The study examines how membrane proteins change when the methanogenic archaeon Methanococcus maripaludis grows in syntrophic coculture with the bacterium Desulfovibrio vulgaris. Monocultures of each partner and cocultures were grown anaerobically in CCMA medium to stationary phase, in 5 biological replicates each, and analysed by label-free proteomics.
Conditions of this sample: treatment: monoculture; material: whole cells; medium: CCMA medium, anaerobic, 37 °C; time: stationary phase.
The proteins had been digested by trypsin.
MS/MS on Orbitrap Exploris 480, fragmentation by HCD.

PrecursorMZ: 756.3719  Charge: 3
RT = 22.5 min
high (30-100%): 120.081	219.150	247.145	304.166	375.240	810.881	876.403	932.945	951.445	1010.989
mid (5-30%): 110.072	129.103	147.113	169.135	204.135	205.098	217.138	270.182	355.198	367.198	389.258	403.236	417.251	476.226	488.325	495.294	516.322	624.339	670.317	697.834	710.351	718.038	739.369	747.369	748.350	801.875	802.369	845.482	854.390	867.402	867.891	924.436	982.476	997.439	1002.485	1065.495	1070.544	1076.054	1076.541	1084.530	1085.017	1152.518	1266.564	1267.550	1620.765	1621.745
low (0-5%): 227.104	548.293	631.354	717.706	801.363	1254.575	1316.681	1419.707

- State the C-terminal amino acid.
  Lysine [K].

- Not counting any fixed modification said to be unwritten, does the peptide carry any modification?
  No, none.

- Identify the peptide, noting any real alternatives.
  VFGVIMPEKNSNPDDEKYGK, very high, 99%

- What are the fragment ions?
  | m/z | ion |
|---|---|
| 120.081 | imm. F |
| 129.103 | y1-18 |
| 147.113 | y1 |
| 204.135 | y2 |
| 205.098 | int(FG) |
| 219.150 | a2 |
| 227.104 | int(PE) |
| 247.145 | b2 |
| 270.182 | int(GVI) |
| 304.166 | b3 |
| 355.198 | int(PEK) |
| 367.198 | y3 |
| 375.240 | a4 |
| 403.236 | b4 |
| 417.251 | int(FGVI) |
| 476.226 | y8^2 |
| 488.325 | a5 |
| 495.294 | y4 |
| 516.322 | b5 |
| 624.339 | y5 |
| 670.317 | int(PEKNSN) |
| 697.834 | y12^2 |
| 739.369 | y6 |
| 801.875 | y14-18^2 |
| 802.369 | y14-17^2 |
| 810.881 | y14^2 |
| 854.390 | y7 |
| 867.402 | y15-18^2 |
| 867.891 | y15-17^2 |
| 876.403 | y15^2 |
| 924.436 | y16-17^2 |
| 932.945 | y16^2 |
| 951.445 | y8 |
| 982.476 | y17^2 |
| 1002.485 | y18-17^2 |
| 1010.989 | y18^2 |
| 1065.495 | y9 |
| 1084.530 | y19^2 |
| 1152.518 | y10 |
| 1266.564 | y11 |
| 1316.681 | b12 |
| 1620.765 | y14 |

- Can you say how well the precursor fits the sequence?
  The theoretical m/z is 756.3719, which gives an error of 0.0 ppm.